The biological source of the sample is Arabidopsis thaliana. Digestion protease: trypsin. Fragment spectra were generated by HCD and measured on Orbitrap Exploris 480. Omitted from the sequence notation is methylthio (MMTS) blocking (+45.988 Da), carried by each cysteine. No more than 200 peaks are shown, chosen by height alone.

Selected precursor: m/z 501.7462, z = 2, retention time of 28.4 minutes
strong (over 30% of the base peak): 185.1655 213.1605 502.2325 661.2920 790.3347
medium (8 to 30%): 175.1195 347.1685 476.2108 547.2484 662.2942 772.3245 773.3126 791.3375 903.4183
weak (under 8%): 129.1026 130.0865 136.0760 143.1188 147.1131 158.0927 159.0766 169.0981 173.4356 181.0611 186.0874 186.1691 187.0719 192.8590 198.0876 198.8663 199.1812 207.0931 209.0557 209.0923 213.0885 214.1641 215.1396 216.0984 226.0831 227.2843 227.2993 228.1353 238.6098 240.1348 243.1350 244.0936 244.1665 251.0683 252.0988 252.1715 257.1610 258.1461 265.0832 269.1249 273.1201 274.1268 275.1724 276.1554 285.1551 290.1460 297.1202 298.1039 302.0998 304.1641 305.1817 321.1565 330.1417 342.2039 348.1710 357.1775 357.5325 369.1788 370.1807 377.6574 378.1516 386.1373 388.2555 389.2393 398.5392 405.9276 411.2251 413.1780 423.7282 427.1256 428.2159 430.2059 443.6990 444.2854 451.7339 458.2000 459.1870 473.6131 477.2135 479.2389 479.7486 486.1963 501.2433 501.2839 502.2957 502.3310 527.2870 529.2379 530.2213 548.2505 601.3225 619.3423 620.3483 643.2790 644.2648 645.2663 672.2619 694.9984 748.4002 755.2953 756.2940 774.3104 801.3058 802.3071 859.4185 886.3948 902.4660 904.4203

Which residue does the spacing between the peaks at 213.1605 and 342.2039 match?
That is a gap of 129.0434, so it matches glutamate (E) (residue mass 129.0426).

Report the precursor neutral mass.
The calculation (m/z − 1.00728) × 2 returns 1001.478 Da.

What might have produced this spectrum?
- VIENAEGS[+27.9949]R - 90%

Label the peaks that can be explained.
790.3347: y7, 185.1655: a2, 661.2920: y6, 213.1605: b2, 476.2108: y4, 903.4183: y8, 547.2484: y5, 791.3375: y7 isotope, 175.1195: y1, 772.3245: y7-H2O, 347.1685: y3, 773.3126: y7-NH3, 662.2942: y6 isotope, 644.2648: y6-NH3, 904.4203: y8 isotope, 458.2000: y4-H2O, 215.1396: internal IE-CO, 243.1350: internal IE, 186.1691: a2 isotope, 226.0831: internal EN-H2O, 158.0927: y1-NH3, 244.0936: internal EN, 477.2135: y4 isotope, 548.2505: y5 isotope, 342.2039: b3, 774.3104: y7-NH3 isotope, 459.1870: y4-NH3, 886.3948: y8-NH3, 357.1775: internal IEN, 214.1641: b2 isotope, 645.2663: y6-NH3 isotope, 428.2159: internal IENA, 216.0984: internal EN-CO, 290.1460: y2, 530.2213: y5-NH3, 330.1417: y3-NH3, 529.2379: y5-H2O, 302.0998: internal EGS[+27.9949], 186.0874: internal NA, 443.6990: y8-NH3++, 273.1201: y2-NH3, 274.1268: y5++, 643.2790: y6-H2O, 348.1710: y3 isotope, 159.0766: internal EG-CO, 187.0719: internal EG, 527.2870: b5, 238.6098: y4++

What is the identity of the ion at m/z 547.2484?
For m/z 547.2484, the assignment is y5: the last 5 residues (AEGSR), charge 1+.

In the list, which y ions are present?
y1, y2, y3, y4, y5, y6, y7 and y8.